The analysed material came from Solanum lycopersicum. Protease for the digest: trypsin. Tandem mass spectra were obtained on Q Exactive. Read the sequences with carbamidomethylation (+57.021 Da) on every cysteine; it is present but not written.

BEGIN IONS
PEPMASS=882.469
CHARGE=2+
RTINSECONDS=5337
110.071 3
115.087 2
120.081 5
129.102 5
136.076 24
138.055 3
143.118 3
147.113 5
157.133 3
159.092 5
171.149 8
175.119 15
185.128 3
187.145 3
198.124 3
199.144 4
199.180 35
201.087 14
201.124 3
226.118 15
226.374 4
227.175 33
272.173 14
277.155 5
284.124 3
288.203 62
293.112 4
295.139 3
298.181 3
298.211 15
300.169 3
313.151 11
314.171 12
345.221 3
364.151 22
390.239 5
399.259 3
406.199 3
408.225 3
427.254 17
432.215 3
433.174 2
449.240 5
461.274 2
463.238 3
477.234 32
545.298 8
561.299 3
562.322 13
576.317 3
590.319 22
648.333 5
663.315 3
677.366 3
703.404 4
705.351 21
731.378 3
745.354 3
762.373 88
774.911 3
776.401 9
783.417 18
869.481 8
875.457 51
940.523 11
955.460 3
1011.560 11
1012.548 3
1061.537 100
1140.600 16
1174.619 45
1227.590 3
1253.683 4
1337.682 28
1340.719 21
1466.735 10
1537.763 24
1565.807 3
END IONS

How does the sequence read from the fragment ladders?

Precursor neutral mass is 1762.923 Da (m/z 882.469, charge state 2+).

From a start of water plus a proton (19.018), the y ions read from the C-terminal end:
y1 175.119: +156.101 = R
y2 288.203: +113.084 = L/I
y? 561.299: +273.096 = tentatively C(+57.02) + L/I, or S + W, order unknown
y? 648.333: +87.034 = S
y? 705.351: +57.018 = G
y? 762.373: +57.022 = G
y? 875.457: +113.084 = L/I
y? 1061.537: +186.080 = W
y? 1174.619: +113.082 = L/I
y? 1337.682: +163.063 = Y
y? 1466.735: +129.053 = E
y? 1537.763: +71.028 = A
Delta (MH+ - last y): 226.17 = perhaps L/I + L/I

b series, reading in from the N-terminus, initial value a proton (1.007):
b2 227.175: +226.168 = perhaps L/I + L/I
b3 298.211: +71.036 = A
b4 427.254: +129.043 = E
b5 590.319: +163.065 = Y
b6 703.404: +113.085 = L/I

Sequence with mass gaps: [226.168 Da]AEYLWLGGS[273.096 Da]LR. Read L as L or I.

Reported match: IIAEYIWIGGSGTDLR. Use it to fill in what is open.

II accounts for the 226.168 gap (calc. 226.168).
GTD accounts for the 273.096 gap (calc. 273.096).
The whole peptide comes to 1762.925 Da, against 1762.923 measured.

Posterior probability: 0.99
Identified fragments: 175.119 (y1), 288.203 (y2), 561.299 (y5), 648.333 (y6), 705.351 (y7), 762.373 (y8), 875.457 (y9), 1061.537 (y10), 1174.619 (y11), 1337.682 (y12), 1466.735 (y13), 1537.763 (y14), 227.175 (b2), 298.211 (b3), 427.254 (b4), 590.319 (b5), 703.404 (b6), 745.354 (y8-NH3), 199.180 (a2), 399.259 (a4), 562.322 (a5), 157.133 (internal IA-CO), 185.128 (internal IA), 201.087 (internal AE), 272.173 (internal IW-CO), 277.155 (internal YI), 293.112 (internal EY), 300.169 (internal IW), 314.171 (internal IAE), 364.151 (internal AEY), 406.199 (internal EYI), 477.234 (internal IAEY), 576.317 (internal YIWI), 136.076 (Y immonium), 159.092 (W immonium)